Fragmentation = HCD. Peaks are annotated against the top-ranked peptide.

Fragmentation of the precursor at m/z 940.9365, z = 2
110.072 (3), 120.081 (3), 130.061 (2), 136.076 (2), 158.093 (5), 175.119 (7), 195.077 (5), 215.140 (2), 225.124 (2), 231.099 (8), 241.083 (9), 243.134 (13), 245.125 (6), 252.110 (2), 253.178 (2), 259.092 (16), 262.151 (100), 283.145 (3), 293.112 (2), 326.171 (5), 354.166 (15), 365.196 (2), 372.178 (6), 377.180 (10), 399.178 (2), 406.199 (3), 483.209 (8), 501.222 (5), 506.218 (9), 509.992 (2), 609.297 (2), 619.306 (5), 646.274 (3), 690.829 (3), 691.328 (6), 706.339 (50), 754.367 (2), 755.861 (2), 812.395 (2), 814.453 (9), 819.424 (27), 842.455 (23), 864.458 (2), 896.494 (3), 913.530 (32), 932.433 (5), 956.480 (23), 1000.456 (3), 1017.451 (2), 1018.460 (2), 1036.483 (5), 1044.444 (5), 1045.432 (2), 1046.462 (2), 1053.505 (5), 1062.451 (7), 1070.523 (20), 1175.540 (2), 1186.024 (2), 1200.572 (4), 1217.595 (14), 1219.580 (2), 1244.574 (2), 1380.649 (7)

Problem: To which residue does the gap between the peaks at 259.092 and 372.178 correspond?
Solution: The spacing comes out at 113.086. That corresponds to leucine or isoleucine (L/I), residue mass 113.084.

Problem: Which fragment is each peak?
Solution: 262.151 is y2 | 706.339 is y6 | 819.424 is y7 | 956.480 is y8 | 1070.523 is y9 | 259.092 is b2 | 354.166 is b3-18 | 1217.595 is y10 | 243.134 is int(EL) | 377.180 is y3 | 506.218 is y4 | 241.083 is b2-18 | 231.099 is a2 | 483.209 is b4-18 | 1380.649 is y11 | 175.119 is y1 | 1062.451 is b8 | 245.125 is y2-17 | 372.178 is b3 | 158.093 is y1-17 | 932.433 is p-17(2+) | 1053.505 is y9-17 | 619.306 is y5 | 501.222 is b4 | 1044.444 is b8-18 | 1200.572 is y10-17 | 646.274 is b5-18 | 120.081 is imm F | 110.072 is imm H | 690.829 is y11(2+) | 406.199 is int(LEY) | 1175.540 is b9 | 1045.432 is b8-17 | 136.076 is imm Y | 1244.574 is b10-18 | 365.196 is int(NHI) | 215.140 is int(EL-28) | 293.112 is int(EY) | 609.297 is y10(2+) | 225.124 is int(EL-18) | 399.178 is int(FNH) | 252.110 is int(NH)

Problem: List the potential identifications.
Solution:
  EELEYFNHISIEDSR | 99%